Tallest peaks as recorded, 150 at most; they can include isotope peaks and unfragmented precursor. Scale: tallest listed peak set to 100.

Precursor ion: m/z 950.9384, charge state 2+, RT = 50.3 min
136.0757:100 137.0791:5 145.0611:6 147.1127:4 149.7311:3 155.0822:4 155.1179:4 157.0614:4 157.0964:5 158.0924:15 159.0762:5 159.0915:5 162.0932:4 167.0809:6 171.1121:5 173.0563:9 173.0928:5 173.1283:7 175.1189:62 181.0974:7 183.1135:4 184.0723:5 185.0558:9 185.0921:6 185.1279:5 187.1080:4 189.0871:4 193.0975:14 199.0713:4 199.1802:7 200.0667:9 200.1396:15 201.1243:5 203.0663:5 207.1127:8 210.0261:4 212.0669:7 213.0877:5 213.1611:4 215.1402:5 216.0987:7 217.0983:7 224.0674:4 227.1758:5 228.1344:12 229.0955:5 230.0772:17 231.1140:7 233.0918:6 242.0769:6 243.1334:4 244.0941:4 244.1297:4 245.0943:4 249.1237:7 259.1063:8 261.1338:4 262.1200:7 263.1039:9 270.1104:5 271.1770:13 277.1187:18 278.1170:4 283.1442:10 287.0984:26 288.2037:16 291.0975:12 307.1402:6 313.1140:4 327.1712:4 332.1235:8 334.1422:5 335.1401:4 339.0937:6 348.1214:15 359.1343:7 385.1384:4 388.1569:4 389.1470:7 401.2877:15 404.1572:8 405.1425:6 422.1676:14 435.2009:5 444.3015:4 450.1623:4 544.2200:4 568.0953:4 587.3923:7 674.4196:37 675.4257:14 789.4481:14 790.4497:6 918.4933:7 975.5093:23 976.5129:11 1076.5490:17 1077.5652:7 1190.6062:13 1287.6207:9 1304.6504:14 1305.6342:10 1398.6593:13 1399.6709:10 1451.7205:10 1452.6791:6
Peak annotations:
y1: 175.1189
y2: 288.2037
y3: 401.2877
y5: 587.3923
y6: 674.4196
y7: 789.4481
y8: 918.4933
y9: 975.5093
y10: 1076.5490
y11: 1190.6062
y12: 1304.6504
y13: 1451.7205
b2: 173.0563
b3: 230.0772
b4: 287.0984
b5: 450.1623
y1-NH3: 158.0924
y2-NH3: 271.1770
y12-NH3: 1287.6207
b3-H2O: 212.0669
a2: 145.0611
a4: 259.1063
a5: 422.1676
internal-TG: 159.0762
internal-DS-H2O: 185.0558
internal-SV: 187.1080
internal-LL-CO: 199.1802
internal-DS: 203.0663
internal-VL: 213.1611
internal-NT: 216.0987
internal-LL: 227.1758
internal-NN: 229.0955
internal-FN: 262.1200
imm Y: 136.0757
imm Y iso1: 137.0791
y6 iso1: 675.4257
y7 iso1: 790.4497
y9 iso1: 976.5129
Top candidate: DGGGYFNNTGEDSSVLLR (prob. 99%)
Formula: C80H121N23O31
Monoisotopic mass: 1899.8599 Da
Precursor mass error: +1.2 ppm
Share of listed intensity explained: 56%
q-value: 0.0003
Precursor neutral mass: 1899.862 Da
Residues whose order the peaks leave open: D1-G2, S14-V15

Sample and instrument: The peptides result from digestion with trypsin. MS2 fragmentation method: HCD.